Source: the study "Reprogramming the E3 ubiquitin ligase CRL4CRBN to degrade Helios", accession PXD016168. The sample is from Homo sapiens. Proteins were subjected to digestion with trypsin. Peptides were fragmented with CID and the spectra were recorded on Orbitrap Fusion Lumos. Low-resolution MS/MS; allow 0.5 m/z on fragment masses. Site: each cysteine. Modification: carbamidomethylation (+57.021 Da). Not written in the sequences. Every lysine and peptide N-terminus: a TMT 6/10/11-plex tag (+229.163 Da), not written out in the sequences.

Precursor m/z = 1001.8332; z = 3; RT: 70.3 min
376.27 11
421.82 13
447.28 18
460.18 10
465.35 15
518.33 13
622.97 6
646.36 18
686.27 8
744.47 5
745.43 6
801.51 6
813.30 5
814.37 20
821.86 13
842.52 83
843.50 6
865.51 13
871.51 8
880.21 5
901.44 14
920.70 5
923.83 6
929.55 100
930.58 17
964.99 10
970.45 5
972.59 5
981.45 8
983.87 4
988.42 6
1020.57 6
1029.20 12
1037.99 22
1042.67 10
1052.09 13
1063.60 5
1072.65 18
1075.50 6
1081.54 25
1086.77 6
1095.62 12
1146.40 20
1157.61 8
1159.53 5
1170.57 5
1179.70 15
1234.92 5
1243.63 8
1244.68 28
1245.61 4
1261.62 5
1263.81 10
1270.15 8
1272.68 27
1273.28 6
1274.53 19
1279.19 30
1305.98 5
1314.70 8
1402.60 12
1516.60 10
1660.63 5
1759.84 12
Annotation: 376.27 -> y1 +K | 686.27 -> y3 +ET[Phospho] | 1244.68 -> y8 | 622.97 -> y8(2+) | 801.51 -> y11(2+) +EDL | 1095.62 -> y16(2+) | 1274.53 -> y19(2+) +IPF | 814.37 -> b5 | 929.55 -> b6 +D | 1402.60 -> b10 | 1759.84 -> b13 +EDL | 1159.53 -> b18(2+) | 1314.70 -> b20(2+) +ET[Phospho] | 964.99 -> y14-H2O(2+) | 1170.57 -> b8-H2O | 1272.68 -> b9-NH3 | 871.51 -> b13-H2O(2+) | 1261.62 -> a9 | 1037.99 -> y15(2+) or b16(2+) | 1245.61 -> y8 M+1
Best hit: NLIPFDQMTIEDLNEAFPET[Phospho]K
How sure: leaning
Observed mass: 3002.478 Da